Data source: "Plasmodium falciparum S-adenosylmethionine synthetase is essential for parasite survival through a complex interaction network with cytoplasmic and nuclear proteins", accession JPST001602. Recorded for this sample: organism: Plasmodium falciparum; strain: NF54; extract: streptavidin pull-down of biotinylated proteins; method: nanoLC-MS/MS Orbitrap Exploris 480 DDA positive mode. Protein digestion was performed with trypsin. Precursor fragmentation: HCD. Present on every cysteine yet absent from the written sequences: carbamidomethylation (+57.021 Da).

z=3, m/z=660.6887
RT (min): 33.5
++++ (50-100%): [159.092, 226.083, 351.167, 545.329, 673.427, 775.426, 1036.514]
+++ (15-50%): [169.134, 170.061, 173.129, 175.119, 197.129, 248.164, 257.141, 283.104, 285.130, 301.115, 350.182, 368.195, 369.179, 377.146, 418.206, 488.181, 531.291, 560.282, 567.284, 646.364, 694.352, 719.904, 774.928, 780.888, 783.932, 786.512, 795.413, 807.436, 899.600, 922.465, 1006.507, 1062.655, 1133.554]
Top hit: ENGLQFNDYLLKPSITK - very strong, 99%
Modified residues: none
Monoisotopic mass: 1979.0364 Da
Bonds covered: 10 of 16
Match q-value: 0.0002
Observed mass: 1979.044 Da
Annotation:
  545.329 y5
  775.426 y13-NH3^2
  226.083 b2-H2O
  673.427 y6
  786.512 y7
  719.904 y12^2
  283.104 b3-H2O
  899.600 y8
  248.164 y2
  377.146 internal FND
  301.115 b3
  1062.655 y9
  783.932 y13^2
  774.928 y13-H2O^2
  646.364 y11^2